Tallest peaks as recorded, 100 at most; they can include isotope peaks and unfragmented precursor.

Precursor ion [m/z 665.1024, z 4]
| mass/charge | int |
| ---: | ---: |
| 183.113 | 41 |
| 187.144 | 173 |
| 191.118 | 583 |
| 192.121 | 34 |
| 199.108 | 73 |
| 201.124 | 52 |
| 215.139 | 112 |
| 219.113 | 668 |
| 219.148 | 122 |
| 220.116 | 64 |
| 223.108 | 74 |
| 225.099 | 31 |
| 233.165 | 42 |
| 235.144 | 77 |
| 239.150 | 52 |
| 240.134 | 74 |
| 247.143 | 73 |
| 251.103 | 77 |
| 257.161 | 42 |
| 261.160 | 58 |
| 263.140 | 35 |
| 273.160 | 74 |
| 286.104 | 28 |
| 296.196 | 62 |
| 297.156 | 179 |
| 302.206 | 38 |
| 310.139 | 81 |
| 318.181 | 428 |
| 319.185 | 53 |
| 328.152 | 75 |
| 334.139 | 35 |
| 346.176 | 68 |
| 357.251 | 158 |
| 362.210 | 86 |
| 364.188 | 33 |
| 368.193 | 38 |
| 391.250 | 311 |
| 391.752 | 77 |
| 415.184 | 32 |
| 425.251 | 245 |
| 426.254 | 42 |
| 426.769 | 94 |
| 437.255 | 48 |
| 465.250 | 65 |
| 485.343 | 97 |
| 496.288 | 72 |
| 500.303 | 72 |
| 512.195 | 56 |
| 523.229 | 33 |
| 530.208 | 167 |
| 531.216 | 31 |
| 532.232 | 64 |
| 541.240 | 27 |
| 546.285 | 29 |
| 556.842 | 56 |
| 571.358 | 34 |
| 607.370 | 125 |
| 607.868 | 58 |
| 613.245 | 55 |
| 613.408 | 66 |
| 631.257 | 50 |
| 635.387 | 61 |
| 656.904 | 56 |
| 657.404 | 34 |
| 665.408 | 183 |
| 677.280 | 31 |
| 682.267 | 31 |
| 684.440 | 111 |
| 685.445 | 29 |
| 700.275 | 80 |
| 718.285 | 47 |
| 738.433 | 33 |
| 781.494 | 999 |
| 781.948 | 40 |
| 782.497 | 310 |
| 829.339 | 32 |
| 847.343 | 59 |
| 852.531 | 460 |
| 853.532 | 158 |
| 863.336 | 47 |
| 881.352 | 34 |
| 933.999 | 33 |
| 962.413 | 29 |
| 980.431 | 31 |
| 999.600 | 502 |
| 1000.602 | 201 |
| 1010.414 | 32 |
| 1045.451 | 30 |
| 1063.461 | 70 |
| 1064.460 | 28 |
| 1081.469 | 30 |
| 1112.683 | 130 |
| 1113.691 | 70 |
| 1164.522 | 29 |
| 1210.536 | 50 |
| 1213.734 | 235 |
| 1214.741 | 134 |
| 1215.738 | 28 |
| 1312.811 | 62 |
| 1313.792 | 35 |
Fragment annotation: 357.25 y3, 485.34 y4, 613.41 y5, 684.44 y6, 781.49 y7, 391.25 y7^2, 852.53 y8, 426.77 y8^2, 999.60 y9, 500.30 y9^2, 1112.68 y10, 556.84 y10^2, 1213.73 y11, 607.37 y11^2, 1312.81 y12, 656.90 y12^2, 738.43 y13^2, 781.95 y14^2, 219.11 b2, 318.18 b3, 465.25 b4, 1164.52 b11-H2O, 191.12 a2, 437.26 a4, 183.11 internal-VT-H2O, 187.14 internal-TL-CO, 199.11 internal-PT, 201.12 internal-VT, 215.14 internal-TL, 219.15 internal-FV-CO, 223.11 internal-SY-CO, 233.17 internal-LF-CO, 235.14 internal-YV-CO, 240.13 internal-APA, 247.14 internal-FV, 251.10 internal-SY, 257.16 internal-QK, 261.16 internal-LF, 263.14 internal-YV, 297.16 internal-PAQ, 310.14 internal-PTE-H2O, 328.15 internal-PTE, 346.18 internal-FPT, 362.21 internal-TLF, 364.19 internal-YVT, 368.19 internal-APAQ, 415.18 internal-PTES, 425.25 internal-PAQK, 530.21 internal-PTESD, 631.26 internal-PTESDT, 635.39 internal-PAQKPL, 192.12 a2 M+1, 220.12 b2 M+1, 319.19 b3 M+1, 391.75 y7^2 M+1, 426.25 internal-PAQK M+1, 531.22 internal-PTESD M+1, 607.87 y11^2 M+1, 657.40 y12^2 M+1, 685.45 y6 M+1, 782.50 y7 M+1, 853.53 y8 M+1, 1000.60 y9 M+1, 1113.69 y10 M+1, 1214.74 y11 M+1, 1215.74 y11 M+2
Proposed peptide: AFVFPTESDTSYVTLFAPAQKPLK
Confidence in the match: 99%
Also possible: -
PTMs: none | Formula: C126H189N27O36 | Monoisotopic mass: 2656.3789 Da | Precursor error: +0.6 ppm | Explained intensity: 85% | Cleavages seen: 15 of 23 | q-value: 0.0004 | Observed mass: 2656.380 Da | Residues whose order the peaks leave open: A1-F2, P5-T10, P22-K24

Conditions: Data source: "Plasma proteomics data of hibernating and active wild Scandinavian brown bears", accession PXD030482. Origin (species): Ursus arctos arctos. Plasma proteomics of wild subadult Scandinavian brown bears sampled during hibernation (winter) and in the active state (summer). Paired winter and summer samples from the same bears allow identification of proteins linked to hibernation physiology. Conditions of this sample: material: blood plasma (EDTA); extract: 50K MWCO filter permeate. The proteins had been digested by trypsin. Instrument: Q Exactive HF, HCD.